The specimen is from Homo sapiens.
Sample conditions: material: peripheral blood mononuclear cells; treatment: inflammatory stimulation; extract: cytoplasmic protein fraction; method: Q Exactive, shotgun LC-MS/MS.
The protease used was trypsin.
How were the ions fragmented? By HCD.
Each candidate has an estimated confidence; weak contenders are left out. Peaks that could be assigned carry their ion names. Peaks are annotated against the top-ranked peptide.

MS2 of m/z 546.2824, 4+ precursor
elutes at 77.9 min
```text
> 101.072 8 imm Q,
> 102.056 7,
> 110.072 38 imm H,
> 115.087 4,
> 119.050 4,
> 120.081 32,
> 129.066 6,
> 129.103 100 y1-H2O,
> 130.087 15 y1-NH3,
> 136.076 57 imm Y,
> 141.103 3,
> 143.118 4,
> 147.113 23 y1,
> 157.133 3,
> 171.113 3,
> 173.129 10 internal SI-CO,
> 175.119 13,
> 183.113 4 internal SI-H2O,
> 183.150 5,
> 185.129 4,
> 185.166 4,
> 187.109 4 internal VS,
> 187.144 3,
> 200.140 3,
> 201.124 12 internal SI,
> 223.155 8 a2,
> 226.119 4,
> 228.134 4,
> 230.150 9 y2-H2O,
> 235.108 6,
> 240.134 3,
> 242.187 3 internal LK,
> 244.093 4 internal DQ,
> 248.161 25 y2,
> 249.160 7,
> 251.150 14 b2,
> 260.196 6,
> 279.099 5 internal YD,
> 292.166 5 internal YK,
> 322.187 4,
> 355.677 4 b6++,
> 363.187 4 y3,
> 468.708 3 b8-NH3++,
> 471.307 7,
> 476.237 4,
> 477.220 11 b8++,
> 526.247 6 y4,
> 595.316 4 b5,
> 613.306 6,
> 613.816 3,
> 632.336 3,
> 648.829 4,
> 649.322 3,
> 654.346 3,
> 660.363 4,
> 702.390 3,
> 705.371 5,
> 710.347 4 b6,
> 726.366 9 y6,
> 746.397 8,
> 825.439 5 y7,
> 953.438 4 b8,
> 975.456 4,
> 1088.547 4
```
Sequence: HLKTDDQDIYKVSIYDTK
P(correct): 99%
Mods: none; Chemical formula: C97H152N24O33; Precursor mass error: +2.3 ppm; Cleavages seen: 10 of 17; Protein's organism: Homo sapiens; Precursor neutral mass: 2181.100 Da